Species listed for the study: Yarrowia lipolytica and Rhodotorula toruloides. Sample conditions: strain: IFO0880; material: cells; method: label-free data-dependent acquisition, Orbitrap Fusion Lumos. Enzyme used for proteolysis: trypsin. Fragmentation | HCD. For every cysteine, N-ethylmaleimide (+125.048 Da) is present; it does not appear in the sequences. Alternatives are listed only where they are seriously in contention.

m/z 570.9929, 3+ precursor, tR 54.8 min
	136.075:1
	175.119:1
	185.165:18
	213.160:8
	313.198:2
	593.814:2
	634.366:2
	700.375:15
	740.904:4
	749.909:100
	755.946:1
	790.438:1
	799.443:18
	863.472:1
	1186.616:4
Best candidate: IVVGRPPEAGTGAFAIR
Conf.: 90%
Chemical formula: C77H127N23O21 | Precursor error: -0.5 ppm | Intensity explained: 99% | Cleavages seen: 7 of 16 | Precursor neutral mass: 1709.957 Da | Stretches of unproven order: G4-R5, P6-E8, A9-T11, G12-I16
Peak annotations: 175.119 (y1), 185.165 (a2), 213.160 (b2), 313.198 (int VGR), 593.814 (y12++), 634.366 (y6), 700.375 (y14++), 740.904 (y15-H2O++), 749.909 (y15++), 790.438 (y16-H2O++), 799.443 (y16++), 863.472 (y9), 1186.616 (y12)